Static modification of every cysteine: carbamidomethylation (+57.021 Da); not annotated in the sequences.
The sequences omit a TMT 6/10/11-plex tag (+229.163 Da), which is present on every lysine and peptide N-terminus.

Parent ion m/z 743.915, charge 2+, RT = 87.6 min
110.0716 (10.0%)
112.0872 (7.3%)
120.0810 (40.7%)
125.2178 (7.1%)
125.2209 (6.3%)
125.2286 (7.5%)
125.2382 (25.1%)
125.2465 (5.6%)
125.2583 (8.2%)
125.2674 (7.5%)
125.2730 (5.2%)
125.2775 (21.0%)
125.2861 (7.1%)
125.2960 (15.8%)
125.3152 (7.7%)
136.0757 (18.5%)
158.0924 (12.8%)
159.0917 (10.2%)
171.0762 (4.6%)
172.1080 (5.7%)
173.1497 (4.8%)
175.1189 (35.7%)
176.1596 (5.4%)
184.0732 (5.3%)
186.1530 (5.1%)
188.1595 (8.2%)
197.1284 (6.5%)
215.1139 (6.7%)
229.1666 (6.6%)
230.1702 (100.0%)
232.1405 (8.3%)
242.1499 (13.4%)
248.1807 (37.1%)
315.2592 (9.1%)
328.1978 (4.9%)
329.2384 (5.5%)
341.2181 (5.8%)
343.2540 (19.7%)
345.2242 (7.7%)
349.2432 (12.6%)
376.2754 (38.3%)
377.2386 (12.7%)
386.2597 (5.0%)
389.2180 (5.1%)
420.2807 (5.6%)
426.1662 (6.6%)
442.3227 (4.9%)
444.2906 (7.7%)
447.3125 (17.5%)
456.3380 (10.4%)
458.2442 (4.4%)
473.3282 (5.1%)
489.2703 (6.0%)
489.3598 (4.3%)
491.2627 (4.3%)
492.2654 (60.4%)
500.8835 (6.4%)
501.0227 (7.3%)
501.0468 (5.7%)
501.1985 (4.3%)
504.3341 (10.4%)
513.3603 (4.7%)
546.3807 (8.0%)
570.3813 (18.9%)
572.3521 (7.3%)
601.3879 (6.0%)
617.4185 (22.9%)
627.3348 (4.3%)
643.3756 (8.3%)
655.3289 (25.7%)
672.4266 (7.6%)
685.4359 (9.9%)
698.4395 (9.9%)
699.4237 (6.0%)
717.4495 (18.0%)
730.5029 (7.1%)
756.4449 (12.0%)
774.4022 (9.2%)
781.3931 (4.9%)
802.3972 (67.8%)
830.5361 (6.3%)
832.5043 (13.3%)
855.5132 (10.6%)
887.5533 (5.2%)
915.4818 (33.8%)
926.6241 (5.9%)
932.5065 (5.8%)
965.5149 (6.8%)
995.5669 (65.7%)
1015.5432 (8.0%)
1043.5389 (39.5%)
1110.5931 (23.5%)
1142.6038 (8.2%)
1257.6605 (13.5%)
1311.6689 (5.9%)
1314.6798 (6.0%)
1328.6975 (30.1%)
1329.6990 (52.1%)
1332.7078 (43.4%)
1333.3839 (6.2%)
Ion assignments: 175.1189: y1 +R | 232.1405: y2 +G | 345.2242: y3 +L | 444.2906: y4 +V | 572.3521: y5 +Q | 685.4359: y6 +L | 832.5043: y7 +F | 995.5669: y8 +Y | 1110.5931: y9 +D | 377.2386: b1 +F | 492.2654: b2 +D | 655.3289: b3 +Y | 802.3972: b4 +F | 915.4818: b5 +L | 1043.5389: b6 +Q | 1142.6038: b7 +V | 158.0924: y1-NH3 | 215.1139: y2-NH3 | 328.1978: y3-NH3 | 349.2432: a1 | 627.3348: a3 | 774.4022: a4 | 1015.5432: a6 | 341.2181: internal LQV | 389.2180: internal FLQ | 426.1662: internal DYF | 112.0872: imm. R-NH3 | 120.0810: imm. F | 136.0757: imm. Y | 230.1702: tag ion
Candidate: FDYFLQVLGR
Certainty: confident, 99%
Close rivals: none in contention
Modified residues: only the fixed ones
Explained intensity: 47%
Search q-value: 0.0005
Precursor neutral mass: 1485.815 Da

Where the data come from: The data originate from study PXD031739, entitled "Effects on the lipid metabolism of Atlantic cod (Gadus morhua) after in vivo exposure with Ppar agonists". The material is from Gadus morhua. Conditions of this sample: material: liver. Digest: trypsin. Peptides were fragmented with HCD and the spectra were recorded on Q Exactive.